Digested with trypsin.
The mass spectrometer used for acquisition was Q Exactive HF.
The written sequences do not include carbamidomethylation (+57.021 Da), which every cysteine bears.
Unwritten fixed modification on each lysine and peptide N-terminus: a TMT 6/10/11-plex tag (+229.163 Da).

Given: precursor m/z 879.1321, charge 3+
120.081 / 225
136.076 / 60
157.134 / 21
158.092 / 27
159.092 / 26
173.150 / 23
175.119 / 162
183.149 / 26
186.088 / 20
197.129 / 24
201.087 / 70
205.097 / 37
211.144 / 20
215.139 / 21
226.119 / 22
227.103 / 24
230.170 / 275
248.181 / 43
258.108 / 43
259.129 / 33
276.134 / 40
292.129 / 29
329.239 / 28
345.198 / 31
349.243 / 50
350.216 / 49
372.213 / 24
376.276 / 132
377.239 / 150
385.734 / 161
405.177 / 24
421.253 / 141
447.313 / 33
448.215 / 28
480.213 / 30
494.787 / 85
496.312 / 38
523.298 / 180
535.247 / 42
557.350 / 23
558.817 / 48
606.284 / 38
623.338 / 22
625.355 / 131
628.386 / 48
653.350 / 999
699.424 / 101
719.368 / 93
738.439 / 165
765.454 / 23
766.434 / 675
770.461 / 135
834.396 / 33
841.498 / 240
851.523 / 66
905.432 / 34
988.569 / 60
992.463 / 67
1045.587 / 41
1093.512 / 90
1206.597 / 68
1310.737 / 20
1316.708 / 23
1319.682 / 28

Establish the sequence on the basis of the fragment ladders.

For the precursor at m/z 879.1321 in charge state 3+, the neutral mass is 2634.374 Da.

y ladder (C-terminus first), start = water + proton (19.018):
y1 175.119: +156.101 = R
y(n) 448.215: +273.096 = a gap that may be C(+57.02) + L/I, or S + W (this step gives no order)
y(n) 535.247: +87.032 = S
y(n) 606.284: +71.037 = A
y(n) 719.368: +113.084 = L/I
y(n) 834.396: +115.028 = D
y(n) 905.432: +71.036 = A
y(n) 992.463: +87.031 = S
y(n) 1093.512: +101.049 = T
y(n) 1206.597: +113.085 = L/I
y(n) 1319.682: +113.085 = L/I
Going from the last y ion to the whole peptide (MH+): 1315.70 = unidentified residues

Here is the b series, read from the N-terminus and starting from a proton (1.007):
b1 329.239: +328.232 = V with the terminal +229.16
b3 557.350: +228.111 = a gap that may be D + L/I, or E + V, or M + P (this step gives no order)
b4 628.386: +71.036 = A
b5 699.424: +71.038 = A
b6 770.461: +71.037 = A
b7 841.498: +71.037 = A
b8 988.569: +147.071 = F
b9 1045.587: +57.018 = G
b(n) 1316.708: +271.121 = a gap that may be D + R (this step gives no order)

These steps get as far as V(228.111 Da)AAAAFG(271.121 Da)LLTSADLAS(273.096 Da)R, leaving the gaps open. L = Leu or Ile.

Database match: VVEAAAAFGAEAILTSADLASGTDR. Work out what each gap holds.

VE weighs 228.111, for the gap of 228.111.
AEA weighs 271.117, for the gap of 271.121.
GTD weighs 273.096, for the gap of 273.096.
Peptide mass: 2634.370 Da (calculated).

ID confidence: firm
Ions assigned: 230.170: tag ion, 841.498: b7+, 120.081: imm F, 175.119: y1+, 770.461: b6+, 699.424: b5+, 719.368: y7+, 1093.512: y11+, 1206.597: y12+, 992.463: y10+, 988.569: b8+, 628.386: b4+, 258.108: internal-GAE, 535.247: y5+, 1045.587: b9+, 276.134: internal-AFG, 606.284: y6+, 905.432: y9+, 834.396: y8+, 448.215: y4+, 329.239: b1+, 1319.682: y13+, 158.092: y1-NH3+, 405.177: internal-FGAE, 557.350: b3+, 1316.708: b12+